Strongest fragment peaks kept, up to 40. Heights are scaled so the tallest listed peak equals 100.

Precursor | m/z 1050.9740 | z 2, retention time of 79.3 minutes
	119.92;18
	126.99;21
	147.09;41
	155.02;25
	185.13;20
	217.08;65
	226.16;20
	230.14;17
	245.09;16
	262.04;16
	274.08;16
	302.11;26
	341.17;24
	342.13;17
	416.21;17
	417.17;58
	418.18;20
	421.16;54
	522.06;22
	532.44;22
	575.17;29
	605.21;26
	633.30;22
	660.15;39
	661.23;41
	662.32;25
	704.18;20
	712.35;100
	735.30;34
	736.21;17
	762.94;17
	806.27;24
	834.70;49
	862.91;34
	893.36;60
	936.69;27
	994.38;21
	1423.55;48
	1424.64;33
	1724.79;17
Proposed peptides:
1. QTFGPFPSSSATSAC(+57.02)NATNR [99%]
Precursor neutral mass: 2099.933 Da
Fragment annotation: 119.92 F immonium | 230.14 b2 | 416.21 b4-H2O | 417.17 b4-NH3 | 418.18 b4-NH3 13C | 575.17 y5 | 660.15 b6-H2O | 661.23 b6-NH3 | 712.35 y14(2+) | 735.30 y6 | 736.21 y6 13C | 806.27 y7 | 834.70 y16(2+) | 862.91 y17(2+) | 893.36 y8 | 936.69 y18(2+) | 994.38 y9 | 1423.55 y14 | 1424.64 y14 13C | 1724.79 y17

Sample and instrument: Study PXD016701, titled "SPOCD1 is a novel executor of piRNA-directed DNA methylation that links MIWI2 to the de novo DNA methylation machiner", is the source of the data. The specimen is from Mus musculus. Conditions of this sample: material: foetal testis; time: embryonic day 16.5; genotype: Spocd1 HA-tagged (Spocd1HA/+); treatment: benzonase; extract: anti-HA immunoprecipitation. The digestion used trypsin. Instrument: Orbitrap Fusion Lumos, HCD. Fragment m/z values are accurate only to about 0.5.